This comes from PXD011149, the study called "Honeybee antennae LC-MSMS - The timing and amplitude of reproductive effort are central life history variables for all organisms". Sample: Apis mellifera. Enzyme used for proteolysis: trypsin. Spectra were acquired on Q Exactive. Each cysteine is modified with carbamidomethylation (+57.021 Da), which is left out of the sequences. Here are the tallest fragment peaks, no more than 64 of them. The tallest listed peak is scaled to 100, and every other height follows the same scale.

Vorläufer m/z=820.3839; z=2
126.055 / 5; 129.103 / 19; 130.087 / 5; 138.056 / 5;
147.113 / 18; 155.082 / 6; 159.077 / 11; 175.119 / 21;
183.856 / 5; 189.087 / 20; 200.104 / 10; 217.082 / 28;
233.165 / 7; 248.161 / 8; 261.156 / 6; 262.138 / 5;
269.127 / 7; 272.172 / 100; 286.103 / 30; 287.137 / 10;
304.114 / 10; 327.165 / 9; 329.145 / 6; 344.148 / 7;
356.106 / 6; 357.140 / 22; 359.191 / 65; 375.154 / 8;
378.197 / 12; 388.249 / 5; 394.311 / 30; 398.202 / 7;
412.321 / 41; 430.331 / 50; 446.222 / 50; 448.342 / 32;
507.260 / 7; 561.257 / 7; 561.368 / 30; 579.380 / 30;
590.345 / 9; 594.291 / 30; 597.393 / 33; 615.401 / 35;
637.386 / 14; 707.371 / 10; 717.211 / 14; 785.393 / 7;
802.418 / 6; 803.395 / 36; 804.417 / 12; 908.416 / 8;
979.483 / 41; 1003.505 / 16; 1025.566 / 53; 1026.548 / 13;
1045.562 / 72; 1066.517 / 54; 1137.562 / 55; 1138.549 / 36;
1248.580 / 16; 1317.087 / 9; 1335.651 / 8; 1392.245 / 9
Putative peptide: SESAQASGTNISCVTK
Assignment confidence: near certain, 99%
Lower-ranked matches: none in contention
Mods: only the fixed ones | Molecular formula: C64H110N20O28S | Explained intensity: 32% | Bond coverage: 11 of 15 | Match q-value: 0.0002 | Species: Apis mellifera | Order not fixed by the main ion series: S1-E2, G8-N10, C13-V14
What each peak is:
126.055 / 5 [unknown]; 129.103 / 19 [y1-H2O]; 130.087 / 5 [y1-NH3]; 138.056 / 5 [unknown];
147.113 / 18 [y1]; 155.082 / 6 [unknown]; 159.077 / 11 [unknown]; 175.119 / 21 [unknown];
183.856 / 5 [unknown]; 189.087 / 20 [a2]; 200.104 / 10 [unknown]; 217.082 / 28 [b2];
233.165 / 7 [unknown]; 248.161 / 8 [y2]; 261.156 / 6 [unknown]; 262.138 / 5 [unknown];
269.127 / 7 [internal SAQ-H2O]; 272.172 / 100 [unknown]; 286.103 / 30 [b3-H2O]; 287.137 / 10 [internal SAQ];
304.114 / 10 [b3]; 327.165 / 9 [unknown]; 329.145 / 6 [unknown]; 344.148 / 7 [unknown];
356.106 / 6 [unknown]; 357.140 / 22 [b4-H2O]; 359.191 / 65 [unknown]; 375.154 / 8 [b4];
378.197 / 12 [unknown]; 388.249 / 5 [unknown]; 394.311 / 30 [unknown]; 398.202 / 7 [unknown];
412.321 / 41 [unknown]; 430.331 / 50 [unknown]; 446.222 / 50 [unknown]; 448.342 / 32 [unknown];
507.260 / 7 [y4]; 561.257 / 7 [unknown]; 561.368 / 30 [unknown]; 579.380 / 30 [unknown];
590.345 / 9 [unknown]; 594.291 / 30 [y5]; 597.393 / 33 [unknown]; 615.401 / 35 [unknown];
637.386 / 14 [unknown]; 707.371 / 10 [y6]; 717.211 / 14 [unknown]; 785.393 / 7 [unknown];
802.418 / 6 [unknown]; 803.395 / 36 [y7-H2O]; 804.417 / 12 [unknown]; 908.416 / 8 [unknown];
979.483 / 41 [y9]; 1003.505 / 16 [unknown]; 1025.566 / 53 [unknown]; 1026.548 / 13 [unknown];
1045.562 / 72 [unknown]; 1066.517 / 54 [y10]; 1137.562 / 55 [y11]; 1138.549 / 36 [unknown];
1248.580 / 16 [y12-NH3]; 1317.087 / 9 [unknown]; 1335.651 / 8 [unknown]; 1392.245 / 9 [unknown]